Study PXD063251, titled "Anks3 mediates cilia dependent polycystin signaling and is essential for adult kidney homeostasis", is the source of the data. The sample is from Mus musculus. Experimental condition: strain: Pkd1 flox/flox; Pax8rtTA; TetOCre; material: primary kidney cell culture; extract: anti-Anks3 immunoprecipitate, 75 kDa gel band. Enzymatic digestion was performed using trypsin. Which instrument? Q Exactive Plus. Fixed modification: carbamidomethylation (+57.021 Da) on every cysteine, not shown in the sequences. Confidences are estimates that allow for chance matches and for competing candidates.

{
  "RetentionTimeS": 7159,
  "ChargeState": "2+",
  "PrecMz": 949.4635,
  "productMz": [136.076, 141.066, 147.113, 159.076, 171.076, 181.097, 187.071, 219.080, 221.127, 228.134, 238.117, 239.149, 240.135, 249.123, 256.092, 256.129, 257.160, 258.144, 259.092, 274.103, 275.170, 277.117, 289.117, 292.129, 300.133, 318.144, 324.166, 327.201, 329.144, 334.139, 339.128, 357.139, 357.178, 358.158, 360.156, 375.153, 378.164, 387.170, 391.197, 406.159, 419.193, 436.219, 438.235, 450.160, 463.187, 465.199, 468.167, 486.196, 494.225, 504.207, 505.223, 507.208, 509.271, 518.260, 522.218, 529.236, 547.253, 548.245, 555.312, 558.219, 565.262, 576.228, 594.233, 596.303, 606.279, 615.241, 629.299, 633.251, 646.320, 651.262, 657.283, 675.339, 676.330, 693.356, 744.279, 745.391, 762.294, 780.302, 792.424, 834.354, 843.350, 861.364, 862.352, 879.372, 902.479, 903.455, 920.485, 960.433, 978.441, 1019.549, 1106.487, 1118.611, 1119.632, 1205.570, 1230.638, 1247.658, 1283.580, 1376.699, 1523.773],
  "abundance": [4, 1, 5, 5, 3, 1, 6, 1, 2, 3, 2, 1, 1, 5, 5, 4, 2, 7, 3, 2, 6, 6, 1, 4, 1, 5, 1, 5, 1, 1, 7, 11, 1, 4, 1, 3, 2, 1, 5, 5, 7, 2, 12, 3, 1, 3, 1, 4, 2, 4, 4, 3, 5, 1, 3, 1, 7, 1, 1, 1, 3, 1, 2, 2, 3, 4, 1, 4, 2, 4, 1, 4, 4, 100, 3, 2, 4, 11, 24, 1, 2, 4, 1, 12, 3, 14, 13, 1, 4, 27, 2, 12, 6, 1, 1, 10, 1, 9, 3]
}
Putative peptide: N(+0.98)ASTFEEVVQVPSAYQK
Chance of being right: 0.99
Modifications: deamidation on N1
Precursor error: +1.0 ppm
Bonds covered: 15 of 16
Protein's organism: Mus musculus
Precursor neutral mass: 1896.912 Da
Residues the ladder does not order: N1-A2
Identified fragments: y6+ = 693.356, y9+ = 1019.549, y7+ = 792.424, y8-NH3+ = 903.455, y8+ = 920.485, y3+ = 438.235, y10+ = 1118.611, b8+ = 879.372, b7+ = 780.302, b4-H2O+ = 357.139, y11+ = 1247.658, y12+ = 1376.699, internal PSAYQ = 547.253, y2-NH3+ = 258.144, internal PSAY = 419.193, internal FE = 277.117, b2+ = 187.071, y2+ = 275.170, a2+ = 159.076, internal VVQ = 327.201, internal FEE = 406.159, internal TF = 249.123, y1+ = 147.113, b3-H2O+ = 256.092, y4+ = 509.271, b7-H2O+ = 762.294, y6-NH3+ = 676.330, b5-H2O+ = 504.207, internal PSA = 256.129, b6+ = 651.262, b9+ = 978.441, b8-H2O+ = 861.364, Imm-Y = 136.076, b6-H2O+ = 633.251, internal YQ = 292.129, internal EEV = 358.158, y6-H2O+ = 675.339, b4+ = 375.153, internal VQ = 228.134, y13+ = 1523.773, internal TFEE = 507.208, b5+ = 522.218, internal STFE = 465.199, y8-H2O+ = 902.479, internal EE = 259.092, y2-H2O+ = 257.160, y5+ = 596.303, b3+ = 274.103, internal TF-CO = 221.127, internal TFE = 378.164, a5+ = 494.225, internal PSA-H2O = 238.117, internal TFE-H2O = 360.156, b9-H2O+ = 960.433, b11+ = 1205.570, b8-NH3+ = 862.352, y11-NH3+ = 1230.638